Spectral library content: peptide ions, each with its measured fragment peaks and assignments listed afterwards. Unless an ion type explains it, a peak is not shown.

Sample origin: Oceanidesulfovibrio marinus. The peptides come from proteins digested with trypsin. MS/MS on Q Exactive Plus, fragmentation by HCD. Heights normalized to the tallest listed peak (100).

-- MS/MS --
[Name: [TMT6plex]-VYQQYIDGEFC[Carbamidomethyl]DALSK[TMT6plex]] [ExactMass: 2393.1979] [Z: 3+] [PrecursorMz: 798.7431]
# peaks
101.07=4 Imm-Q
102.06=3 Imm-E
120.08=36 Imm-F
133.04=9 Imm-C(cam)
136.08=37 Imm-Y
173.06=4 int(DG)
187.07=8 int(GE)
229.12=3 int(ID)
230.17=14 tag ion
276.06=12 int(C[Carbamidomethyl]D)
284.09=4 int(DGE-H2O)
286.14=4 int(IDG)
302.10=14 int(DGE)
308.11=6 int(FC[Carbamidomethyl])
329.24=8 b1
347.10=14 int(C[Carbamidomethyl]DA)
376.28=50 y1
392.18=3 int(YID)
423.13=16 int(FC[Carbamidomethyl]D)
449.17=3 int(DGEF)
463.31=100 y2
492.30=7 b2
494.17=4 int(GEFC[Carbamidomethyl])
576.39=38 y3
620.36=14 b3
647.43=22 y4
720.42=3 a4
748.42=37 b4
762.46=23 y5
883.49=3 a5
911.48=32 b5
922.49=16 y6
1024.57=22 b6
1069.56=8 y7
1139.59=13 b7
1196.62=5 b8
1255.62=3 y9
1325.66=18 b9
1370.64=4 y10
1472.73=5 b10
How sure: very strong

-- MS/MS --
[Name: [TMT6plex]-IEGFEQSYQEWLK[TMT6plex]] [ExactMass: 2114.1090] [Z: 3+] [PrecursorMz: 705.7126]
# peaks
101.07=10 Imm-Q
102.06=6 Imm-E
120.08=26 Imm-F
136.08=61 Imm-Y
159.09=31 Imm-W
223.11=7 int(SY-CO)
230.17=22 tag ion
240.10=7 int(EQ-H2O)
251.10=4 int(SY)
258.11=15 int(EQ)
292.13=8 int(YQ)
329.71=5 y3-NH3^2
343.25=5 b1
376.27=100 y1
421.17=3 int(YQE)
457.77=4 y5-H2O^2
472.30=5 b2
489.36=50 y2
529.32=10 b3
648.39=3 a4
675.44=32 y3
676.39=17 b4
777.43=2 a5
786.47=3 y4-H2O
804.48=19 y4
805.42=16 b5
915.52=4 y5-NH3
932.54=8 y5
933.48=11 b6
1002.51=15 b7-H2O
1020.52=15 b7
1165.58=3 b8-H2O
1183.58=6 b8
1440.68=5 b10
How sure: very strong

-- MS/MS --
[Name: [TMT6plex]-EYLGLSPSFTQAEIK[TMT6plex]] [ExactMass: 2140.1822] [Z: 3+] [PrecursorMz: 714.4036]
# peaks
101.07=6 Imm-Q
120.08=56 Imm-F
136.08=24 Imm-Y
157.10=6 int(SP-CO)
167.08=10 int(SP-H2O)
185.09=15 int(SP)
230.11=11 int(TQ)
230.17=29 tag ion
359.21=5 b1
376.28=100 y1
400.25=5 y5-H2O^2
433.21=5 int(PSFT)
489.36=49 y2
522.28=7 b2
600.39=23 y3-H2O
618.40=52 y3
635.36=11 b3
689.44=47 y4
692.38=35 b4
777.47=7 a5
800.47=6 y5-NH3
805.47=40 b5
817.50=9 y5
874.49=12 b6-H2O
892.50=65 b6
918.55=8 y6
1058.57=9 b8-H2O
1076.58=10 b8
How sure: very strong

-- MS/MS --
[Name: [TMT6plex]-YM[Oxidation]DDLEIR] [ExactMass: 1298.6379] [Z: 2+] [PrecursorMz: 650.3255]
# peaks
102.06=2 Imm-E
158.09=2 y1-NH3
175.12=15 y1
230.17=9 tag ion
271.18=4 y2-NH3
288.20=32 y2
365.24=15 a1
393.23=3 b1
530.33=14 y4
591.30=5 b3-CH4SO
618.33=100 parent-CH4SO^2
641.32=1 parent-H2O^2
645.36=6 y5
655.29=2 b3
706.32=11 b4-CH4SO
770.32=5 b4
819.41=2 b5-CH4SO
843.42=2 y7-CH4SO
883.41=1 b5
948.45=11 b6-CH4SO
1012.45=6 b6
1061.53=2 b7-CH4SO
How sure: very strong